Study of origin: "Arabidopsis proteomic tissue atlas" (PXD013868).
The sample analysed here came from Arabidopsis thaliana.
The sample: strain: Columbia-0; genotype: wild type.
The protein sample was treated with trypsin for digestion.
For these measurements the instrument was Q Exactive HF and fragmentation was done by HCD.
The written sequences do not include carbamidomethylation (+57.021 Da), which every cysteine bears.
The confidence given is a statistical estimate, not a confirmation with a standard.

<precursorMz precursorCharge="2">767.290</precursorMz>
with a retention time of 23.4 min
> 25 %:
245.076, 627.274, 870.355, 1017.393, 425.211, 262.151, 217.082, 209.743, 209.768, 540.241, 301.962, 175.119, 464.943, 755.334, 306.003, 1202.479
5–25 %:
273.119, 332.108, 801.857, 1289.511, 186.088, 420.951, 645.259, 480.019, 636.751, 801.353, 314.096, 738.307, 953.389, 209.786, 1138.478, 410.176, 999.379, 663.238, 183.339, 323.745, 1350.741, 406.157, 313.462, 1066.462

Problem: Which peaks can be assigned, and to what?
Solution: y1 (175.119), y2 (262.151), y3 (425.211), y4 (540.241), y5 (627.274), y6 (755.334), y7 (870.355), y8 (1017.393), y10 (1202.479), y11 (1289.511), y11++ (645.259), b2 (245.076), b3 (332.108), y6-NH3 (738.307), y8-CH4SO (953.389), y8-H2O (999.379), y10-CH4SO (1138.478), y11-NH3++ (636.751), b3-H2O (314.096), a2 (217.082), internal GQ (186.088), internal SGQ (273.119)

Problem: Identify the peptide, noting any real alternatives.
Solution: DESGQM[Oxidation]DQSDYSR, probability 99%

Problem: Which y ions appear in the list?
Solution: y1, y2, y3, y4, y5, y6, y7, y8, y10 and y11.

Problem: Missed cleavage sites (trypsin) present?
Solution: The peptide contains none.